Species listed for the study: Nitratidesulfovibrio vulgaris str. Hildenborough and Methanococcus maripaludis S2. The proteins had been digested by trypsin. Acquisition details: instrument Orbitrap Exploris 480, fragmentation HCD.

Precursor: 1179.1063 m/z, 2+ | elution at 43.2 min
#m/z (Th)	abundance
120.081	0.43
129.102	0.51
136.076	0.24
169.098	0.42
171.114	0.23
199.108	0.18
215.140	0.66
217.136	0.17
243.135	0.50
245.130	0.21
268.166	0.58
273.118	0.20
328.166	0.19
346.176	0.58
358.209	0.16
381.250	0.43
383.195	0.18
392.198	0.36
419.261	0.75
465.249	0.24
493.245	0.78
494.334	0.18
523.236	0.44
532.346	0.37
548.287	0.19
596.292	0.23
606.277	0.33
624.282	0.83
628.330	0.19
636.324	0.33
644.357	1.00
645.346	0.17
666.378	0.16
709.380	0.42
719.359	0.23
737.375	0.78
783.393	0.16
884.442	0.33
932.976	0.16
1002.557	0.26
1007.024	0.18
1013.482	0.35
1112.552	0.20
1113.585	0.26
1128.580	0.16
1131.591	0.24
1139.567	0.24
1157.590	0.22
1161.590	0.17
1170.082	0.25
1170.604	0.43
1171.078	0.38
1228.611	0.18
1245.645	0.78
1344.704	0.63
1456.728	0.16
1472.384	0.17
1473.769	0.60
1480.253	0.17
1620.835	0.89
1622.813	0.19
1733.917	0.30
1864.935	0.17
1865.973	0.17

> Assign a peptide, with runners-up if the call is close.
TPFFMIFEVNENNEIIGSKK (near certain)

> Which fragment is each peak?
  419.26 y4
  532.35 y5
  1002.56 y9
  1131.59 y10
  1245.65 y11
  1344.70 y12
  1473.77 y13
  1620.84 y14
  1733.92 y15
  1864.94 y16
  932.98 y16++
  1128.58 y19++
  199.11 b2
  346.18 b3
  493.25 b4
  624.28 b5
  737.38 b6
  884.44 b7
  1013.48 b8
  1112.55 b9
  129.10 y1-H2O
  1113.59 y10-H2O
  1228.61 y11-NH3
  1456.73 y13-NH3
  328.17 b3-H2O
  606.28 b5-H2O
  719.36 b6-H2O
  171.11 a2
  465.25 a4
  596.29 a5
  709.38 a6
  1170.08 p-H2O++
  1170.60 p-NH3++
  215.14 int. EI-CO
  217.14 int. PF-CO
  243.14 int. EI
  245.13 int. PF
  392.20 int. PFF
  523.24 int. PFFM
  636.32 int. PFFMI
  783.39 int. PFFMIF
  120.08 imm. F